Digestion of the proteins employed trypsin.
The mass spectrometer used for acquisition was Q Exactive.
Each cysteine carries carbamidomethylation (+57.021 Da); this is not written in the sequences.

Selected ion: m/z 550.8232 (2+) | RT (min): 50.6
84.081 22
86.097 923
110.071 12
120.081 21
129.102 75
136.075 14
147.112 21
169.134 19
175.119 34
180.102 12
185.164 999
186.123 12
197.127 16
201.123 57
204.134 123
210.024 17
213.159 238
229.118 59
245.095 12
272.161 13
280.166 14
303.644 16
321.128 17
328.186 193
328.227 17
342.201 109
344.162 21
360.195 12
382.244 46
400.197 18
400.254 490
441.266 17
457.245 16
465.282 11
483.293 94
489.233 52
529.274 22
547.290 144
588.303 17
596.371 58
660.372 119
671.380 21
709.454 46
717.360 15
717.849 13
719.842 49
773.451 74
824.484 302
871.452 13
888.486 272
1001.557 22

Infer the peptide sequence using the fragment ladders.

Given a precursor m/z of 550.8232 and a charge of 2+, the neutral mass equals 1099.632 Da.

y series, C-terminal end first, starting from the mass of water plus a proton (19.018):
y1 147.112: +128.094 = K
y2 204.134: +57.022 = G
y4 400.254: +196.120 = maybe P + V; order not shown
y5 547.290: +147.036 = M(+15.99)
y6 660.372: +113.082 = L/I
y7 773.451: +113.079 = L/I
y8 888.486: +115.035 = D
y9 1001.557: +113.071 = L/I
Final y -> MH+: 99.08 = V

Series: b; read from: N-terminus; start: a proton (1.007):
b2 213.159: +212.152 = maybe L/I + V; order not shown
b3 328.186: +115.027 = D
b4 441.266: +113.080 = L/I

Partial sequence: VLDLLM[Oxidation]<gap 196.120>GK. Read L as L or I.

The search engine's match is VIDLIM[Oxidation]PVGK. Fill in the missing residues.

The gap of 196.120 is PV, calculated 196.121.
Total: 1099.631 Da calculated, 1099.632 Da from the precursor.

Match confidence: 0.99
Explained peaks: 84.08 (imm K-17), 86.10 (imm L/I), 129.10 (y1-18), 147.11 (y1), 169.13 (PV-28 internal), 185.16 (a2), 186.12 (y2-18), 197.13 (PV internal), 201.12 (ID-28 internal), 204.13 (y2), 213.16 (b2), 229.12 (ID internal), 245.10 (M[Oxidation]P internal), 328.19 (b3), 342.20 (IDL internal), 344.16 (M[Oxidation]PV internal), 382.24 (y4-18), 400.25 (y4), 441.27 (b4), 457.25 (IM[Oxidation]PV internal), 483.29 (y5-64), 489.23 (DLIM[Oxidation] internal), 547.29 (y5), 596.37 (y6-64), 660.37 (y6), 709.45 (y7-64), 773.45 (y7), 824.48 (y8-64), 871.45 (y8-17), 888.49 (y8), 1001.56 (y9)